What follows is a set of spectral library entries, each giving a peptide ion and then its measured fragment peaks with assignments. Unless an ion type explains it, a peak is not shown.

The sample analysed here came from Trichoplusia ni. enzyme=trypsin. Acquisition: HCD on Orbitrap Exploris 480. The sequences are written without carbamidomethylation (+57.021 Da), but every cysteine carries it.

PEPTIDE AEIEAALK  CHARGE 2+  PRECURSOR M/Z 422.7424
129.102 26 y1-H2O
130.086 28 y1-NH3
147.113 31 y1
173.092 100 a2
201.087 63 b2
215.139 21 internal EI-CO
243.134 21 internal EI
260.197 14 y2
314.171 26 b3
331.234 17 y3
385.209 29 internal IEAA
402.272 22 y4
513.308 15 y5-H2O
531.313 37 y5
644.398 67 y6
Assignment confidence: almost certain, 99%

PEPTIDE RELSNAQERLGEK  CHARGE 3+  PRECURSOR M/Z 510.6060
129.102 74 y1-H2O
130.086 69 y1-NH3
147.113 52 y1
184.071 6 internal SN-H2O
202.082 8 internal SN
258.145 8 y2-H2O
286.151 13 b2
291.653 8 b5-H2O 2+
301.685 5 y5 2+
333.177 11 y3
399.235 28 b3
421.723 7 y7-NH3 2+
430.233 9 y7 2+
446.260 8 y4
465.754 9 y8 2+
468.256 20 b4-H2O
486.267 37 b4
504.603 25 prec-H2O 3+
504.931 34 prec-NH3 3+
505.264 38 prec-NH3 3+ isotope
534.265 7 b9-NH3 2+
542.778 27 b9 2+
572.315 9 a5
600.310 84 b5
602.365 8 y5
613.832 11 y11-H2O 2+
619.316 7 b11-NH3 2+
619.820 11 b11-NH3 2+ isotope
627.830 34 b11 2+
643.351 17 a6
671.348 30 b6
678.355 90 y12-H2O 2+
683.840 34 b12-NH3 2+
692.353 100 b12 2+
713.391 14 y6-H2O
714.380 6 y6-NH3
731.407 33 y6
782.386 8 b7-NH3
799.409 7 b7
841.454 9 y7-H2O
842.436 20 y7-NH3
859.464 31 y7
930.495 6 y8
Assignment confidence: almost certain, 99%

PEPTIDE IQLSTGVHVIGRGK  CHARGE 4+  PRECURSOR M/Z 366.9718
129.102 16 y1-H2O
161.092 11 internal ST-CO
171.076 7 internal ST-H2O
173.128 18 internal LS-CO
189.087 7 internal ST
201.123 10 internal LS
209.139 17 internal VH-CO
214.155 20 a2
225.123 22 b2-NH3
228.098 15 internal STG-H2O
237.134 21 internal VH
242.150 30 b2
246.109 11 internal STG
256.160 10 y7 3+
294.156 15 internal GVH
383.737 88 y7 2+
393.225 4 internal GVHV
395.203 10 internal TGVH
417.256 39 y4
433.273 8 y8 2+
461.782 46 y9 2+
503.302 6 y10-H2O 2+
512.305 56 y10 2+
530.341 100 y5
546.818 15 y11-H2O 2+
555.822 97 y11 2+
629.409 91 y6
766.468 53 y7
922.555 10 y9
Assignment confidence: almost certain, 99%

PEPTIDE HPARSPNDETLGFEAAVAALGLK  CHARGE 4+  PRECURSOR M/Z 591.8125
120.081 80 immonium F
129.102 7 y1-H2O
130.086 3 y1-NH3
143.082 3 internal AA
143.118 13 internal LG-CO
147.113 7 y1
171.112 7 internal LG
177.102 8 internal GF-CO
205.097 5 internal GF
235.119 8 b2
242.150 9 internal AAV
260.197 4 y2
277.118 6 internal FE
313.187 10 internal AAVA
317.218 14 y3
336.227 3 y7 2+
430.302 10 y4
438.209 6 b8 2+
501.339 18 y5
502.731 9 b9 2+
544.249 11 b10-H2O 2+
553.254 25 b10 2+
572.376 52 y6
600.791 6 b11-H2O 2+
609.797 16 b11 2+
638.307 100 b12 2+
671.445 36 y7
702.837 4 b13-H2O 2+
711.841 28 b13 2+
742.483 28 y8
767.356 7 b14-H2O 2+
776.362 36 b14 2+
802.878 3 b15-H2O 2+
811.882 14 b15 2+
813.518 21 y9
847.402 8 b16 2+
875.411 3 b8
942.564 5 y10
1275.605 7 b12
Assignment confidence: almost certain, 99%

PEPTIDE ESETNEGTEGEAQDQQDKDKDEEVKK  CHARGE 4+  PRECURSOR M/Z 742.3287
129.102 39 y1-H2O
130.086 12 y1-NH3
141.066 11 internal GT-H2O
147.113 21 y1
159.076 11 internal GT
187.071 18 internal EG
189.087 20 a2
199.071 35 b2-H2O
203.102 12 internal ET-CO
213.087 16 internal ET-H2O
216.098 27 internal TN
217.082 16 b2
226.082 9 internal NE-H2O
231.098 16 internal ET
244.093 25 internal NE
275.208 21 y2
328.114 33 b3-H2O
345.140 12 internal ETN
374.276 10 y3
429.162 18 b4-H2O
559.805 11 y9 2+
601.961 18 y15 3+
632.359 11 y5
663.984 22 y17 3+
672.251 17 b6-H2O
706.995 9 y18 3+
736.864 11 y12-NH3 2+
740.681 9 y19 3+
745.381 16 y12 2+
747.387 10 y6
759.688 21 y20 3+
802.892 25 y13 2+
803.388 32 y13 2+ isotope
840.713 8 y22 3+
858.411 22 y14-NH3 2+
866.921 30 y14 2+
875.481 10 y7
902.440 66 y15 2+
966.959 21 y16 2+
986.461 12 y17-H2O 2+
995.472 100 y17 2+
1050.989 21 y18-H2O 2+
1059.995 39 y18 2+
1110.512 12 y19 2+
1139.028 37 y20 2+
Assignment confidence: almost certain, 99%